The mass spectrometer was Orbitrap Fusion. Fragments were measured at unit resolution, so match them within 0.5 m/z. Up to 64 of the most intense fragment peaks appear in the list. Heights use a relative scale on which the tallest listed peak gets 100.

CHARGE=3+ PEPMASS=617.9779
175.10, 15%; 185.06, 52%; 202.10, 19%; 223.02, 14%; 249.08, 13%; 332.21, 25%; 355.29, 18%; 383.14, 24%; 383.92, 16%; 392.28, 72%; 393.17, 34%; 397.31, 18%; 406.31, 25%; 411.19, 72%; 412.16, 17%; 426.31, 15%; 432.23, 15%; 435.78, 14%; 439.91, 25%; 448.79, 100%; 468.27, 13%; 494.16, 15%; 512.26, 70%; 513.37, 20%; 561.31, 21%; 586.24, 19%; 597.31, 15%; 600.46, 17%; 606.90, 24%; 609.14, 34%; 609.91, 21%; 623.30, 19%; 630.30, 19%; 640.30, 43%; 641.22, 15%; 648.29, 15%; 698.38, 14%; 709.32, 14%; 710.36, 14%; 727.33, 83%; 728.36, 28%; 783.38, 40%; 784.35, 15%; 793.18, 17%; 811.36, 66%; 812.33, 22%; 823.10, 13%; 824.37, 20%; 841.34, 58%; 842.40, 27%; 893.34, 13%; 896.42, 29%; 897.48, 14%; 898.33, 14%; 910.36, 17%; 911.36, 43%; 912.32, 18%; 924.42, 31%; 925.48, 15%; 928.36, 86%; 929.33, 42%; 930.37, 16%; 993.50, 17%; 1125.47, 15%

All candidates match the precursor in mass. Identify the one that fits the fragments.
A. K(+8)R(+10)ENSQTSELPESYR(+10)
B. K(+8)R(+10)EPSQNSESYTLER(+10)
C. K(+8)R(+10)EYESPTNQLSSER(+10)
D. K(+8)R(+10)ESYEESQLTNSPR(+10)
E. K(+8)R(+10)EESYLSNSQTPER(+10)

E. Matches (b and y ions) = 6 for A, 3 for B, 5 for C, 7 for D and 16 for E.

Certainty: 99%
Fragment assignments:
y1: 185.06
y3: 411.19
y4: 512.26
y5: 640.30
y6: 727.33
y7: 841.34
y8: 928.36
b3: 432.23
b4: 561.31
b5: 648.29
b6: 811.36
b6++: 406.31
b7: 924.42
b9: 1125.47
b10++: 606.90
y5-NH3: 623.30
y6-H2O: 709.32
y7-NH3: 824.37
y8-H2O: 910.36
b5-H2O: 630.30
b8-H2O: 993.50
a6: 783.38
y3 isotope: 412.16
y4 isotope: 513.37
y5 isotope: 641.22
y6 isotope: 728.36
b6 isotope: 812.33
y7 isotope: 842.40
b7 isotope: 925.48
y8 isotope: 929.33